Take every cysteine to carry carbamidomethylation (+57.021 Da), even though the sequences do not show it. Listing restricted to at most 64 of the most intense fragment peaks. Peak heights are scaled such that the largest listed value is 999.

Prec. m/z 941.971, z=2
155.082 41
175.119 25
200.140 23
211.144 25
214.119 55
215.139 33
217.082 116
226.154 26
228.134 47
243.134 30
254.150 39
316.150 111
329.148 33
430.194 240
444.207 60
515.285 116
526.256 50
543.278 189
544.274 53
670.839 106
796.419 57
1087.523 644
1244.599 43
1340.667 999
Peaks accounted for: 155.082 [internal-PG], 175.119 [y(1)], 200.140 [internal-NL-CO], 211.144 [internal-LP], 214.119 [internal-VN], 215.139 [internal-EI-CO], 217.082 [b(2)], 228.134 [internal-NL], 243.134 [internal-EI], 254.150 [internal-PGV], 316.150 [b(3)], 329.148 [internal-DVN], 430.194 [b(4)], 515.285 [a(5)], 526.256 [b(5)-NH3], 543.278 [b(5)], 670.839 [y(12)++], 796.419 [b(8)], 1087.523 [y(9)], 1340.667 [y(12)]
Top candidate: TDVNLPGVPENMAQEIR
Chance of being right: 0.90
Molecular formula: C79H131N23O28S; Protein match: Eukaryotic translation initiation factor 5A (ief5, B8BWG4); Neutral mass: 1881.927 Da; Order not shown by the fragments: T1-D2, P6-V8, P9-I16

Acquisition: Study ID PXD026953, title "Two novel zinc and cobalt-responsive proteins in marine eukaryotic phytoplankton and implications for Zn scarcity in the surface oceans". Conditions of this sample: organism: Thalassiosira pseudonana; strain: CCMP1335; material: whole cells; treatment: zinc added (no cobalt); time: log phase; medium: EDTA-buffered trace metal seawater medium. The peptides result from digestion with trypsin. Data were collected on Q Exactive.